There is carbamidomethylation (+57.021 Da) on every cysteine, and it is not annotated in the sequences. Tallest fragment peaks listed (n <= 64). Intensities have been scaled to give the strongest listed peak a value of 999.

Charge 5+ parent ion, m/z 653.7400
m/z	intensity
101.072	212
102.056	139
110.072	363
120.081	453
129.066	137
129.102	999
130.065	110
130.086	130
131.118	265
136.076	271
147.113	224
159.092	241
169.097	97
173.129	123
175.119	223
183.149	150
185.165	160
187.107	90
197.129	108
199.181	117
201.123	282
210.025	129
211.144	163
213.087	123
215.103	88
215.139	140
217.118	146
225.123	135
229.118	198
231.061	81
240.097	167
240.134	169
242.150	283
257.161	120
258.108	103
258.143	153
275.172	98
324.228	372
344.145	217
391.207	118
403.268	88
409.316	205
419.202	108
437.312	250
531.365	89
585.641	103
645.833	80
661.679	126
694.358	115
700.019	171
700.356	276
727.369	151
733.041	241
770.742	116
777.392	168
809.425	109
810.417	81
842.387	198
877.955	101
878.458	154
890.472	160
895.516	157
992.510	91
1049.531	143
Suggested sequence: LQQELDDLLVDLDHQRQSACNLEKKQK
Match confidence: 99%
Calculated monoisotopic mass: 3263.6568 Da
Error: +2.1 ppm
Intensity explained: 45%
Bonds covered: 13 of 26
Neutral mass: 3263.664 Da
Residues whose order the peaks leave open: L1-Q2, Q3-D6, L12-D13, Q15-E23
Peak identities: 129.102 = y1-H2O, 110.072 = imm H, 242.150 = b2, 700.356 = y17 3+ iso1, 733.041 = y18 3+, 147.113 = y1, 344.145 = internal-LDD, 101.072 = imm Q, 842.387 = b7, 700.019 = y17 3+, 878.458 = y14 2+ iso1, 258.143 = y2-NH3, 727.369 = b6, 1049.531 = y17 2+, 102.056 = imm E, 225.123 = b2-NH3, 130.086 = y1-NH3, 661.679 = y16 3+, 257.161 = y2-H2O, 770.742 = y19 3+, 809.425 = y13 2+, 585.641 = y14 3+, 877.955 = y14 2+, 275.172 = y2, 531.365 = y4, 403.268 = y3

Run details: The biological material was derived from Homo sapiens. Experimental condition: material: peripheral blood mononuclear cells; treatment: inflammatory stimulation plus dexamethasone; extract: nuclear proteins; method: Q Exactive LC-MS/MS. Protein digestion was performed with trypsin. Peptides were fragmented with HCD.